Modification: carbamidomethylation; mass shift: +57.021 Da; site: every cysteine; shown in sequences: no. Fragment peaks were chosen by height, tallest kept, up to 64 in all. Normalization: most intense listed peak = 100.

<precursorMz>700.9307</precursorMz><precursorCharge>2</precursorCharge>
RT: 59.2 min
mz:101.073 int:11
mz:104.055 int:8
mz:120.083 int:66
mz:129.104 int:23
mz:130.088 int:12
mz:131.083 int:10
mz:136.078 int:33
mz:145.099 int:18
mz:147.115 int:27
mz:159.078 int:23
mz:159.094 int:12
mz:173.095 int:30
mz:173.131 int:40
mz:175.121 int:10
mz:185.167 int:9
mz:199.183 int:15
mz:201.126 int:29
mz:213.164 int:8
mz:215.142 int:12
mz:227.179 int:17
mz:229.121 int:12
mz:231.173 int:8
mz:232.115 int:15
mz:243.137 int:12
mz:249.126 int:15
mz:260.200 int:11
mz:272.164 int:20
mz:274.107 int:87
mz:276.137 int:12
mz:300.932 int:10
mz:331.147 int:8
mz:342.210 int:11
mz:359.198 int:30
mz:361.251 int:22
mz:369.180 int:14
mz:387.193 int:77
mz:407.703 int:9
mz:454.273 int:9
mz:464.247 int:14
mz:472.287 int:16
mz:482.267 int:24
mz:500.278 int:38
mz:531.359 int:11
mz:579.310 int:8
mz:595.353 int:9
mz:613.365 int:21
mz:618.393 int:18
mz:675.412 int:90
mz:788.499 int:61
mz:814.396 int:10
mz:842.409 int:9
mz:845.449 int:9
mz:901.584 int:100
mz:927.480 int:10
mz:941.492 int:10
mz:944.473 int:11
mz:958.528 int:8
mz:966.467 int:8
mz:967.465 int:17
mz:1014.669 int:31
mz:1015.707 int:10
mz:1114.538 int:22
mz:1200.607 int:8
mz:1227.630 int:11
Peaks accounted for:
y(1)-H2O: 129.104
y(1)-NH3: 130.088
a(2): 131.083
y(1): 147.115
b(2): 159.078
internal-LI-CO: 199.183
internal-DL-CO: 201.126
internal-IT: 215.142
internal-LI: 227.179
internal-DL: 229.121
y(2): 260.200
internal-GIT: 272.164
b(3): 274.107
a(4): 359.198
y(3): 361.251
b(4)-H2O: 369.180
b(4): 387.193
a(5): 472.287
b(5)-H2O: 482.267
b(5): 500.278
y(5): 531.359
b(6)-H2O: 595.353
b(6): 613.365
y(6): 618.393
y(7): 675.412
y(8): 788.499
y(9): 901.584
y(10): 1014.669
Best candidate: SADLILIGSGITLK
Estimated probability: 99%
Runners-up: none
PTMs: none
Formula: C63H113N15O20
Share of listed intensity explained: 62%
Backbone bonds with an ion: 11 of 13
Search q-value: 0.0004
From protein: Type 1 glutamine amidotransferase-like domain-containing protein (RAK27_09920, A0AAW9K6H9)
Location: 83-96
Taxon: Carnobacterium maltaromaticum

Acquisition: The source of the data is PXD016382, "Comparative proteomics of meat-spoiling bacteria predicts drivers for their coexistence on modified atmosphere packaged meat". Conditions of this sample: material: bacterial cells; medium: meat simulation medium; time: exponential growth phase. Digestion: trypsin. MS/MS on Q Exactive HF-X, fragmentation by HCD.